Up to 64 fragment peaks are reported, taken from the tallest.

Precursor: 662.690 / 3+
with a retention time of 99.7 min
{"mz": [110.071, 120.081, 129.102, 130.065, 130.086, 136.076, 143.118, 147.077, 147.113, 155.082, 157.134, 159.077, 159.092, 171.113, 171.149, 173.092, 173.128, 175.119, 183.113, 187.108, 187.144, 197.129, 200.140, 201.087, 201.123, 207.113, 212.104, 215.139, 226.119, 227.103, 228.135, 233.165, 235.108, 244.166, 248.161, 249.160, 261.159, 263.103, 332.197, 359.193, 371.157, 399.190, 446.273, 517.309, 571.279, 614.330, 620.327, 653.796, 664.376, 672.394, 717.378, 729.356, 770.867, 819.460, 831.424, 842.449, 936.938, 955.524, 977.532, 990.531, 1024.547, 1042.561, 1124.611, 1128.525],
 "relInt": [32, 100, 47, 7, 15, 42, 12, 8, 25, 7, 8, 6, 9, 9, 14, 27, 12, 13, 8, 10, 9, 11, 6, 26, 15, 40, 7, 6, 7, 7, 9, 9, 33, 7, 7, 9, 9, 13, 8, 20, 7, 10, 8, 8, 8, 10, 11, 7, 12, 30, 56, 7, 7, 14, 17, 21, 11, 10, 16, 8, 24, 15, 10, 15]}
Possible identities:
1. ITVHYLDLSLNPSGEVTK (0.99)
Chemical formula: C89H144N22O29
Theoretical neutral mass: 1985.0470 Da
Explained intensity: 38%
Cleavages seen: 10 of 17
Protein match: CD166 antigen (ALCAM, Q9BH13)
Residues: 327-344
Order not fixed by the main ion series: I1-T2, V3-Y5, L6-D7, S13-V16
Fragment annotation:
mz,ion
147.113,y1
248.161,y2
620.327,y6
717.378,y7
359.193,y7^2+
831.424,y8
215.139,b2
614.330,b5
842.449,b7
955.524,b8
1042.561,b9
129.102,y1-H2O
130.086,y1-NH3
197.129,b2-H2O
1024.547,b9-H2O
187.144,a2
371.157,internal PSGE
110.071,immonium H
136.076,immonium Y

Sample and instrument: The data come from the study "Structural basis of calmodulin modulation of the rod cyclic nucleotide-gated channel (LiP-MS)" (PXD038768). Derived from Bos taurus. Sample conditions: material: rod outer segment membranes. enzyme=trypsin. Measured on Orbitrap Exploris 480 (HCD).